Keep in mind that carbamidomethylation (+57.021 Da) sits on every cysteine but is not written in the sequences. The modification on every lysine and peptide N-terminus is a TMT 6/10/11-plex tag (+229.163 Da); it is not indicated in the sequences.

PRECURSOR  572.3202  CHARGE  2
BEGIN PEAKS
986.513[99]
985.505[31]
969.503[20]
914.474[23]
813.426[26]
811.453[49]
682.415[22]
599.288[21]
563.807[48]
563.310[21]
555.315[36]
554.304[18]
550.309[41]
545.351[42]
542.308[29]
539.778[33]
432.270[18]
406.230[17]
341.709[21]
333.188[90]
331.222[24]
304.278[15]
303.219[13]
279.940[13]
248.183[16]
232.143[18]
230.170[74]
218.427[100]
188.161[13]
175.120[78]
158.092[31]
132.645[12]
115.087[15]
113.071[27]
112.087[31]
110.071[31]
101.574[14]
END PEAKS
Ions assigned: 175.120 (y1 +R) | 232.143 (y2 +G) | 333.188 (y3 +T) | 599.288 (y5 +HE) | 813.426 (y7 +TL) | 331.222 (b1 +T) | 432.270 (b2 +T) | 545.351 (b3 +L) | 682.415 (b4 +H) | 341.709 (b4^2) | 811.453 (b5 +E) | 406.230 (b5^2) | 969.503 (b7 +TG) | 158.092 (y1-NH3) | 303.219 (a1) | 563.310 (prec-H2O^2) | 563.807 (prec-NH3^2) | 110.071 (imm(H)) | 112.087 (imm(R-NH3)) | 230.170 (intact tag)
Suggested sequence: TTLHETGR
Estimated confidence: 0.99
Alternatives: none found
Molecular formula: C45[13C]4H83N14[15N]O16
Theoretical neutral mass: 1142.6247 Da
Mass error: +1.0 ppm
Cleavages seen: 7 of 7
Precursor neutral mass: 1142.626 Da
Order not fixed by the main ion series: none

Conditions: The sample was prepared from Rattus norvegicus. Recorded for this sample: material: adenohypophysis; multiplexed conditions: negative control and GnRH (gonadorelin) treated. The protease used was trypsin. MS/MS on Q Exactive HF, fragmentation by HCD.